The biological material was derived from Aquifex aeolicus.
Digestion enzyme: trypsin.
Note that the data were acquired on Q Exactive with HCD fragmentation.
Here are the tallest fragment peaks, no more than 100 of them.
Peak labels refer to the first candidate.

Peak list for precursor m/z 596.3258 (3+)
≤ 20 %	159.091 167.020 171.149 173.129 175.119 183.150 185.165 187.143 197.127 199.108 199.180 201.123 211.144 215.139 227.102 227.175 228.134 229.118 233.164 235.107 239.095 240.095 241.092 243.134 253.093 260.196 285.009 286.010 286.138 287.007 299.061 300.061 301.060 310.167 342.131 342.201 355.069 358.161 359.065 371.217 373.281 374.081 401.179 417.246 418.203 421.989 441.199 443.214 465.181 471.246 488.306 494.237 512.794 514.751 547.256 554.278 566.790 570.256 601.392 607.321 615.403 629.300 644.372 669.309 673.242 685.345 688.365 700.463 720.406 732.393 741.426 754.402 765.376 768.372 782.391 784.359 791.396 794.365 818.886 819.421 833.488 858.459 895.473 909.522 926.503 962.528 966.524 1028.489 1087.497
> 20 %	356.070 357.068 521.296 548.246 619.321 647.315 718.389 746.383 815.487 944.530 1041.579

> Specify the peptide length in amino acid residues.
Number of residues: 15.

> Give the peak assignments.
647.32 = b5 | 746.38 = b6 | 521.30 = y9++ | 1041.58 = y9 | 718.39 = a6 | 548.25 = b4 | 815.49 = y7 | 619.32 = a5 | 944.53 = y8 | 342.13 = internal-PED | 669.31 = internal-PEDVLD | 601.39 = y5 | 441.20 = internal-VPED | 488.31 = y4 | 373.28 = y3 | 700.46 = y6 | 342.20 = internal-LDL | 554.28 = internal-PEDVL | 1087.50 = b9 | 187.14 = y3++ | 401.18 = b3 | 260.20 = y2 | 443.21 = internal-DVLD | 629.30 = b5-H2O

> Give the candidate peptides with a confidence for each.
{"ERDFVVPEDVLDLLK": "almost certain"}

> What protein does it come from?
AAA+ ATPase domain-containing protein (aq_240, O66604), residues 257 to 271.

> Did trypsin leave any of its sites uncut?
Yes; the enzyme missed 1, after R2.

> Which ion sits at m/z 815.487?
The identity of the m/z 815.487 peak is y7: the last 7 residues (DVLDLLK), charge 1+.